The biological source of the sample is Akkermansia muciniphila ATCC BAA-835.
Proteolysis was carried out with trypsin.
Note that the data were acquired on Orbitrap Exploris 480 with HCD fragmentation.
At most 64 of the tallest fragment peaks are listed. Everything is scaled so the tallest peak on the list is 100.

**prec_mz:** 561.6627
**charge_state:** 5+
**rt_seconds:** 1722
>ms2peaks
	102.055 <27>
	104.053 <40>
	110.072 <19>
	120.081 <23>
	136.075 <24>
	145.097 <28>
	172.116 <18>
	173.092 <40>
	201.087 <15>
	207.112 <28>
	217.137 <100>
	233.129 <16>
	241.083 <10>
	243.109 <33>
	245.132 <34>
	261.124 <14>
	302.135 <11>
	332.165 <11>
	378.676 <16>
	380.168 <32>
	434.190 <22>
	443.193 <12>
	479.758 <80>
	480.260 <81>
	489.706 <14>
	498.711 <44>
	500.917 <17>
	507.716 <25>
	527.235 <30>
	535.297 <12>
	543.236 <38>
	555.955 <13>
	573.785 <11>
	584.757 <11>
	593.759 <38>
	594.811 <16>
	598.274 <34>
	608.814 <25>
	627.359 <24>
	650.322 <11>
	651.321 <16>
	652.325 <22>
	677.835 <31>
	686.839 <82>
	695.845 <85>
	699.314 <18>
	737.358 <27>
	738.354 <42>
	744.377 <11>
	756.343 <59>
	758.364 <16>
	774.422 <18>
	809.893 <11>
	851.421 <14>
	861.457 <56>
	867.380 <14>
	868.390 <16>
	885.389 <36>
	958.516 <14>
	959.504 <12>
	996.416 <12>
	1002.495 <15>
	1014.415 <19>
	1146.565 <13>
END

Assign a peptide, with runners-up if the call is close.
#1 MLSFFEKHPVSSPMTAEEGTAFHHS (99%)

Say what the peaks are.
102.055 is immonium E | 104.053 is immonium M | 110.072 is immonium H | 120.081 is immonium F | 145.097 is internal TA-CO | 173.092 is internal TA | 201.087 is internal AE | 217.137 is a2 | 243.109 is y2 | 245.132 is b2 | 302.135 is internal TAE | 332.165 is b3 | 378.676 is y7++ | 380.168 is y3 | 434.190 is y8-H2O++ | 443.193 is y8++ | 498.711 is y9-H2O++ | 507.716 is y9++ | 527.235 is y4 | 543.236 is y10++ | 584.757 is y11-H2O++ | 593.759 is y11++ | 598.274 is y5 | 608.814 is b10++ | 652.325 is b11++ | 686.839 is b12-H2O++ | 695.845 is b12++ | 699.314 is y6 | 744.377 is b13++ | 756.343 is y7 | 809.893 is b14++ | 851.421 is b15-H2O++ | 867.380 is y8-H2O | 885.389 is y8 | 996.416 is y9-H2O | 1002.495 is b8-H2O | 1014.415 is y9
Looks chimeric with: YPSFGNLAPR [z=2] - 261.124 is b2 | 627.359 is y6 | 774.422 is y7 | 861.457 is y8 | 958.516 is y9